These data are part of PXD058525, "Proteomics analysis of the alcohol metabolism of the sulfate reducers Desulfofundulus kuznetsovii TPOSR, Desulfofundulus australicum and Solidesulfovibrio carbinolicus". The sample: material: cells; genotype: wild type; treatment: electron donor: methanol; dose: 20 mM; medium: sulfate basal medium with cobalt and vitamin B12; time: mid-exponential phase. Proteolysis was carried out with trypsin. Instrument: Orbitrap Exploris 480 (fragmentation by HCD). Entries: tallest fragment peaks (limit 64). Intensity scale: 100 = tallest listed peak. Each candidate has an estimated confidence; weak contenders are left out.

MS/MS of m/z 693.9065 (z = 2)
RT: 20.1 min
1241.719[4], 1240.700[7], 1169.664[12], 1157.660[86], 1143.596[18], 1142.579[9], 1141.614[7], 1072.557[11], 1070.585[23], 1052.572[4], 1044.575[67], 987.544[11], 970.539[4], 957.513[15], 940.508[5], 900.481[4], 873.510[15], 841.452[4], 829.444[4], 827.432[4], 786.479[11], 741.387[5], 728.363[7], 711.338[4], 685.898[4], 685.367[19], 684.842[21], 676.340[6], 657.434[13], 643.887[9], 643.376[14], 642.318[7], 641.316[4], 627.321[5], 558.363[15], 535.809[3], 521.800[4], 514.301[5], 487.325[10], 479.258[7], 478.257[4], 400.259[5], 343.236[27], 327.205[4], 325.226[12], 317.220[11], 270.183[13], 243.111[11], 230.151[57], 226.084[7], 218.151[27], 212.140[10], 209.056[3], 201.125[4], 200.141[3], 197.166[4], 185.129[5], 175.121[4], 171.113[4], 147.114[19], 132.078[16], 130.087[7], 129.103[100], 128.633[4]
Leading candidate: TKLGNSEVAGLVAK (0.99)
Chemical formula: C60H107N17O20
Calculated monoisotopic mass: 1385.7878 Da
Share of listed intensity explained: 74%
Bond coverage: 13 of 13
Observed mass: 1385.798 Da
Fragment ions:
y1-H2O	129.103
y1-NH3	130.087
y1	147.114
LG internal	171.113
y2-H2O	200.141
y2-NH3	201.125
b2-H2O	212.140
y2	218.151
b2	230.151
GLV internal	270.183
y3	317.220
b3-H2O	325.226
b3	343.236
b4	400.259
b10++	479.258
y5	487.325
b5	514.301
y6	558.363
y13++	643.376
y7	657.434
y8	786.479
b8	829.444
y9	873.510
b9	900.481
b10	957.513
y10-NH3	970.539
y10	987.544
y11	1044.575
b11-H2O	1052.572
b11	1070.585
y12	1157.660
b12	1169.664
b13	1240.700